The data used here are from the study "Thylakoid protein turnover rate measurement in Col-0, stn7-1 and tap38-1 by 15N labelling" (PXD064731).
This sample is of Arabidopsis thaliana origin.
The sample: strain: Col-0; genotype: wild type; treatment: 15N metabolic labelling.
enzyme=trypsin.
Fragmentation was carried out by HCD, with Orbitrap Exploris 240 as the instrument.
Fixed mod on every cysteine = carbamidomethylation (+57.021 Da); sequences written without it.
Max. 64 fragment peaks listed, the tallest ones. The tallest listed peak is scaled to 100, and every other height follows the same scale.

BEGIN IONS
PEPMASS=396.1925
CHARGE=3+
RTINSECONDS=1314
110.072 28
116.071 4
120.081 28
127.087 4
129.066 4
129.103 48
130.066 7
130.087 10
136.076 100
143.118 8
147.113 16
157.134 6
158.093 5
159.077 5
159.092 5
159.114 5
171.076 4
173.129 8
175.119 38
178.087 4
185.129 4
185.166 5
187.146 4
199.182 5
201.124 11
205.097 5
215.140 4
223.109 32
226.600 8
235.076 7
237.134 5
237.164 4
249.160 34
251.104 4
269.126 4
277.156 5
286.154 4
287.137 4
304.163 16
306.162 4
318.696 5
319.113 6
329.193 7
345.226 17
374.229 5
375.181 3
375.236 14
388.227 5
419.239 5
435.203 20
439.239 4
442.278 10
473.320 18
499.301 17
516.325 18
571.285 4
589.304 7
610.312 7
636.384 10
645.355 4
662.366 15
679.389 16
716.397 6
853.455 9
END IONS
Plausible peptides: {"KPFESYMER": "95%"}
Error: +5.7 ppm; Intensity explained: 33%; Cleavages seen: 4 of 8; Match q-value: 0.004; Stretches of unproven order: K1-S5
Fragment annotation:
imm F	120.081
imm Y	136.076
y1-NH3	158.093
y1	175.119
y2-H2O	286.154
y2-NH3	287.137
y2	304.163
a3	345.226
y3	435.203
b5-H2O	571.285
b5	589.304